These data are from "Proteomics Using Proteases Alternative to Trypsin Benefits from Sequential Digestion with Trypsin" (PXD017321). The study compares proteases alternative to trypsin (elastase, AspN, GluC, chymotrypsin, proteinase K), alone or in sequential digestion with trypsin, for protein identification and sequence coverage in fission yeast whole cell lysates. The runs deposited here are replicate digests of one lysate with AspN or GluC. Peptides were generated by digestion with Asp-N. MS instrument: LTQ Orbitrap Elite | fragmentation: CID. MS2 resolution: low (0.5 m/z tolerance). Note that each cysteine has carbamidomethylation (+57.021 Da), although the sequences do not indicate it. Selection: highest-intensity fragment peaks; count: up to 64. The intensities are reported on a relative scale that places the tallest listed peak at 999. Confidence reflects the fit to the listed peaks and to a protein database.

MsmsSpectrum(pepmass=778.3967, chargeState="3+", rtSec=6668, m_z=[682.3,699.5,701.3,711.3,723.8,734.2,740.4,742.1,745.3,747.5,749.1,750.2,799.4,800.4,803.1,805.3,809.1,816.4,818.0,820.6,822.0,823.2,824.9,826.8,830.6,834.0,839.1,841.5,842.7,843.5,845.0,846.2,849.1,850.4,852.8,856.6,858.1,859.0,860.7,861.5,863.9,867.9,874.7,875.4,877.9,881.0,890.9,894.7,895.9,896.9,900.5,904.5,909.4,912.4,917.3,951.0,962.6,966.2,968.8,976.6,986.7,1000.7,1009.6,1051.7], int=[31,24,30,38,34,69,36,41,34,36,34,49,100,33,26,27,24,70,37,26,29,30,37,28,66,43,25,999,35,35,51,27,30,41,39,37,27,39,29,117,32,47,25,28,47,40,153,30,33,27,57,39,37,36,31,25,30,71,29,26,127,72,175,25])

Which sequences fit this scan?
DFVSYSPRLNNQIPGELSPSI
How sure: 0.99

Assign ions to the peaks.
799.4 y8, 861.5 y16(2+), 986.7 y18(2+), 1009.6 b18(2+), 800.4 y8 M+1

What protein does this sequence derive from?
Heat shock protein 16 (hsp16, O14368), residues 19 to 39.